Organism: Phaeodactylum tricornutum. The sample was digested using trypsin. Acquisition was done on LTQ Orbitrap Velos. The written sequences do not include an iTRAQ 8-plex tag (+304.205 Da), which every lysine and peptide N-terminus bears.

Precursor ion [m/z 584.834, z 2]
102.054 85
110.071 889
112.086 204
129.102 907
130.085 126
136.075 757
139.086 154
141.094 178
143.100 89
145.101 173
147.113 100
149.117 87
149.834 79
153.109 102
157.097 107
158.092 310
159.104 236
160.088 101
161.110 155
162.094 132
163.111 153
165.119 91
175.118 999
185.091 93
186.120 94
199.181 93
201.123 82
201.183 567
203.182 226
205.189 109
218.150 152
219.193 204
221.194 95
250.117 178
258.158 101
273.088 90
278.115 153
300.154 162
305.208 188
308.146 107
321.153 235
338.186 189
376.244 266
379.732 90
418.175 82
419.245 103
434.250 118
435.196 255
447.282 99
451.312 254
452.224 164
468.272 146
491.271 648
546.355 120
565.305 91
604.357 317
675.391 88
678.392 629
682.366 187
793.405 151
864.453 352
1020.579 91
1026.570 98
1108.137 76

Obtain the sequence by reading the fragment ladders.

Precursor at m/z 584.834 and 2+, hence neutral mass 1167.653 Da.

y series (read from the C-terminus; start 19.018, water plus a proton):
y1 175.118: +156.100 = R
y2 338.186: +163.068 = Y
y3 452.224: +114.038 = N
y4 565.305: +113.081 = L/I
y5 678.392: +113.087 = L/I
y6 793.405: +115.013 = D
From the final y ion to the full peptide (MH+): 375.26 = A with the terminal +304.21

The b ions, taken from the N-terminus, build up from a proton (1.007):
b1 376.244: +375.237 = A with the terminal +304.21
b2 491.271: +115.027 = D
b3 604.357: +113.086 = L/I

The match is ADLINYR (calculated mass 1167.655 Da). The masses do not tell L from I, so that choice is not read from the ladders.

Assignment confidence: secure, 99%
Labelled peaks:
| m/z | ion |
|---|---|
| 175.12 | y_1 |
| 136.08 | imm(Y) |
| 491.27 | b_2 |
| 678.39 | y_5 |
| 604.36 | b_3 |
| 158.09 | y_1-NH3 |
| 376.24 | b_1 |
| 435.20 | y_3-NH3 |
| 321.15 | y_2-NH3 |
| 112.09 | imm(R-NH3) |
| 338.19 | y_2 |
| 305.21 | whole tag |
| 452.22 | y_3 |
| 793.41 | y_6 |
| 565.31 | y_4 |